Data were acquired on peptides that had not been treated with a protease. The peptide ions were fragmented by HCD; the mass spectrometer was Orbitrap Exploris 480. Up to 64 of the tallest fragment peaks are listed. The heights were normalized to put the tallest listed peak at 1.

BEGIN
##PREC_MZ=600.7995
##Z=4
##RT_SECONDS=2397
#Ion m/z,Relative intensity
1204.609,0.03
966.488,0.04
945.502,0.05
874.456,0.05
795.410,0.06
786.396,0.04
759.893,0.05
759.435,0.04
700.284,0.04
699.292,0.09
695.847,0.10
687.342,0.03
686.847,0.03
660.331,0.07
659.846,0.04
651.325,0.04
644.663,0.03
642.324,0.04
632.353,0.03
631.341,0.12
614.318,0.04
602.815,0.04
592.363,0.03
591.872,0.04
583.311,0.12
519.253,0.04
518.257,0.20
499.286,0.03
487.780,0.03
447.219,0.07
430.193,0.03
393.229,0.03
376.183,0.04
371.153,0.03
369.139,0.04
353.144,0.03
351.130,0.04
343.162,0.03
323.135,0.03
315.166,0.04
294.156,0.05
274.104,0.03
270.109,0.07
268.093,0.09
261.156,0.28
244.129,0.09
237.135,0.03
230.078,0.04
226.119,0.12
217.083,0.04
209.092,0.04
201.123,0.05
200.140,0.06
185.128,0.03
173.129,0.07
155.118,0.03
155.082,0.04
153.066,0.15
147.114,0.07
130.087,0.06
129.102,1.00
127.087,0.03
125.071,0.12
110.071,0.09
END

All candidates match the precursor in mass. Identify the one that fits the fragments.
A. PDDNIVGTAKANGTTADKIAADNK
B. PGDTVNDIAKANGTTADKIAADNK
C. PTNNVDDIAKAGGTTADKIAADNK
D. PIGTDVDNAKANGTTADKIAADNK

Option: B; peptide: PGDTVNDIAKANGTTADKIAADNK. In terms of matched b and y ions, the counts are 12 for A, 15 for B, 11 for C and 13 for D.

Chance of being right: 0.90
Peak identities: 127.087 (a2), 129.102 (y1-H2O), 130.087 (y1-NH3), 147.114 (y1), 155.082 (b2), 244.129 (y2-NH3), 261.156 (y2), 270.109 (b3), 274.104 (internal GDT), 315.166 (internal TVN), 343.162 (a4), 353.144 (b4-H2O), 371.153 (b4), 376.183 (y3), 430.193 (y4-NH3), 447.219 (y4), 518.257 (y5), 602.815 (y12^2), 614.318 (y6-NH3), 631.341 (y6), 651.325 (y13-NH3^2), 686.847 (y14-NH3^2), 699.292 (b7), 759.435 (y7), 786.396 (y16-NH3^2), 874.456 (y8), 945.502 (y9), 1204.609 (y12)